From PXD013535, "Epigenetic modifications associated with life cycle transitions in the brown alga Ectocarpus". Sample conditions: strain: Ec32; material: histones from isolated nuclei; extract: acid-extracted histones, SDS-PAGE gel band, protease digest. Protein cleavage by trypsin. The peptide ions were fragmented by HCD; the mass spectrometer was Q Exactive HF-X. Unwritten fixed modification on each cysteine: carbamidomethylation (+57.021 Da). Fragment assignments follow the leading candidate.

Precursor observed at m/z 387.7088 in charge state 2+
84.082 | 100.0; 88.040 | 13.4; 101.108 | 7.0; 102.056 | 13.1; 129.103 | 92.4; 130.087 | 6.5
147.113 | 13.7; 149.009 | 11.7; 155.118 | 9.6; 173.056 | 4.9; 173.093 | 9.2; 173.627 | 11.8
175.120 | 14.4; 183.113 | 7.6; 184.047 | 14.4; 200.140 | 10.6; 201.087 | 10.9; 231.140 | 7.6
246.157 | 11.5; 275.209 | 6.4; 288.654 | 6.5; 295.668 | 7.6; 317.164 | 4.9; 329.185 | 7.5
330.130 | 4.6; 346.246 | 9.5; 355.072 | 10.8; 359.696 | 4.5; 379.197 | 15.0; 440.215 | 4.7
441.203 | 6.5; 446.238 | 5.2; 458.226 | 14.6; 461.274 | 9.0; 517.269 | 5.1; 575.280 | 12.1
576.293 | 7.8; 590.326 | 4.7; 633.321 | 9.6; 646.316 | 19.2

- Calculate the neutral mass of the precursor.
  773.403 Da, where the mass equals 2 times (m/z − 1.00728).

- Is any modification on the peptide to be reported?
  No reportable modification.

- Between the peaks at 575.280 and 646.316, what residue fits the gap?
  The residue mass of alanine (A) is 71.037, which matches the gap of 71.036.

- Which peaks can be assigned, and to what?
  84.082 Imm-K-NH3
101.108 a1
102.056 Imm-E
175.120 y1
183.113 b2-NH3
200.140 b2
246.157 y2
329.185 b3
330.130 AEE internal
379.197 precursor-NH3++
440.215 b4-H2O
441.203 b4-NH3
446.238 y4
458.226 b4
575.280 y5
646.316 y6

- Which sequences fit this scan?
  KAEEAAR, probability 85%; KAEAEAR, probability 15%
More than one sequence is compatible with the scan.

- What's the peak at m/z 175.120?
  The peak at m/z 175.120 is assigned to y1, which represents the last residue (R), charge 1+.

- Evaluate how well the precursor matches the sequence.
  Theoretical m/z = 387.7089, thus error = -0.2 ppm.

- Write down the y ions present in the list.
  y1, y2, y4, y5 and y6.